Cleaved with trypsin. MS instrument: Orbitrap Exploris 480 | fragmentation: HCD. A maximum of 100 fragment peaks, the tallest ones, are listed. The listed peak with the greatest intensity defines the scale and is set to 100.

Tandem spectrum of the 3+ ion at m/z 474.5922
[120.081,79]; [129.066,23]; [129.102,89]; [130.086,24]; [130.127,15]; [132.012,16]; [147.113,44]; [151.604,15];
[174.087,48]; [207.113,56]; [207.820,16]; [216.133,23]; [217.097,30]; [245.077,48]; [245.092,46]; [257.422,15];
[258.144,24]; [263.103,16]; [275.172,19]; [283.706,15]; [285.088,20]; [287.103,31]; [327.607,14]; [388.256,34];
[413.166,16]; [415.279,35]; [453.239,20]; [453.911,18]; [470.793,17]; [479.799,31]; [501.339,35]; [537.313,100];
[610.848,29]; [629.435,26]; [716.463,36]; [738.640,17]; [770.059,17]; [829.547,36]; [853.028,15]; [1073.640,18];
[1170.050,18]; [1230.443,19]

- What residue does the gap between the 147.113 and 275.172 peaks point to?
  The gap is 128.059, which matches glutamine (Q), residue mass 128.059.

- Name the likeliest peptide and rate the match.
  NSFDELSKIIQK
Chance of being right: 0.99

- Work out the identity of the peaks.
  147.113 (y1), 275.172 (y2), 388.256 (y3), 501.339 (y4), 629.435 (y5), 716.463 (y6), 829.547 (y7), 415.279 (y7²⁺), 479.799 (y8²⁺), 537.313 (y9²⁺), 610.848 (y10²⁺), 129.102 (y1-H2O), 130.086 (y1-NH3), 258.144 (y2-NH3), 470.793 (y8-H2O²⁺), 174.087 (a2), 216.133 (internal SK), 245.077 (internal DE), 263.103 (internal FD), 120.081 (immonium F)

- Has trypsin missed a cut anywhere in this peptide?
  1 altogether: after K8.

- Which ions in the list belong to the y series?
  y1, y2, y3, y4, y5, y6, y7, y8, y9 and y10.

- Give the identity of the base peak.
  At m/z 537.313: y9²⁺, corresponding to the last 9 residues (DELSKIIQK), charge 2+.

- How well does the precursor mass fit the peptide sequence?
  theoretical_mz=474.5927; error=-1.0 ppm.